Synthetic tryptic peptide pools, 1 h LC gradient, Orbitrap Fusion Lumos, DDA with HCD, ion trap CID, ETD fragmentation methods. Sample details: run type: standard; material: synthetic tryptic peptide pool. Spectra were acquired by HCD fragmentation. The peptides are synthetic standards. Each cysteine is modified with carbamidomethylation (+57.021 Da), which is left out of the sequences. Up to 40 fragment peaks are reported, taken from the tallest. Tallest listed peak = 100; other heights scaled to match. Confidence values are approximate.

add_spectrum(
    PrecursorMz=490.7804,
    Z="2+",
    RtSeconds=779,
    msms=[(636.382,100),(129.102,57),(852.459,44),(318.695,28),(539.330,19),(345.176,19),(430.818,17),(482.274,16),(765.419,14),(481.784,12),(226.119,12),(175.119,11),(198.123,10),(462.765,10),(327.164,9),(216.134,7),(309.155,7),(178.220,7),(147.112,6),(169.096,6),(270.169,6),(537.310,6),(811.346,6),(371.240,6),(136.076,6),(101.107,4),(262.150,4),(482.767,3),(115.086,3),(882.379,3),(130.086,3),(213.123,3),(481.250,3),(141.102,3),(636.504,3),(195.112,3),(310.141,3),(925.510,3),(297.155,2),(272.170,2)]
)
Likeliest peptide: KSEPPAPVR (0.99)
Modified residues: none
Formula: C43H73N13O13
Theoretical neutral mass: 979.5451 Da
Precursor error: +1.2 ppm
Matched intensity: 60%
Bond coverage: 6 of 8
Observed mass: 979.546 Da
Peaks accounted for: {"101.107": "a1", "141.102": "internal PA-CO", "169.096": "internal PA", "175.119": "y1", "195.112": "internal PP", "198.123": "b2-H2O", "216.134": "b2", "270.169": "y5 2+", "318.695": "y6 2+", "327.164": "b3-H2O", "345.176": "b3", "371.240": "y3", "539.330": "y5", "636.382": "y6", "765.419": "y7", "852.459": "y8"}